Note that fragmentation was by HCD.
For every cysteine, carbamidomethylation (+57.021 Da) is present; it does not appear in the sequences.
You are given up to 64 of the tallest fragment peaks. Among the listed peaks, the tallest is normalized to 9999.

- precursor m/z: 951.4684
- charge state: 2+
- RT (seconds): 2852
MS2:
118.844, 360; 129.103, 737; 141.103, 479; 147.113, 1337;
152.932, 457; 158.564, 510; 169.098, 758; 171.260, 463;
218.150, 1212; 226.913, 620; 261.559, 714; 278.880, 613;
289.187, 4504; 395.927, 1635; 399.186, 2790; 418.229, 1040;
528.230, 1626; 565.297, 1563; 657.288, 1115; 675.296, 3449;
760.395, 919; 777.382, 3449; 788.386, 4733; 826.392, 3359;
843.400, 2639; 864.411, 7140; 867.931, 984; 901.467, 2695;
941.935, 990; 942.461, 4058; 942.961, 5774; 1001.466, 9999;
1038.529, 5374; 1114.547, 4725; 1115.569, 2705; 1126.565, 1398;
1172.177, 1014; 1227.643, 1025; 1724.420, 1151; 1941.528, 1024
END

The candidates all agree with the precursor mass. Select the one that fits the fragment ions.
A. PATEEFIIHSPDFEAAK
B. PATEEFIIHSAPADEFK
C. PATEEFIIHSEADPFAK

A (PATEEFIIHSPDFEAAK). Count the b and y ions that match: 17 for A, 13 for B and 14 for C.

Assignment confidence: 99%
Peaks accounted for: 129.103 [y1-H2O], 141.103 [a2], 147.113 [y1], 169.098 [b2], 218.150 [y2], 289.187 [y3], 399.186 [b4], 418.229 [y4], 528.230 [b5], 565.297 [y5], 657.288 [b6-H2O], 675.296 [b6], 777.382 [y7], 788.386 [b7], 864.411 [y8], 901.467 [b8], 942.461 [p-H2O^2], 942.961 [p-NH3^2], 1001.466 [y9], 1038.529 [b9], 1114.547 [y10], 1227.643 [y11]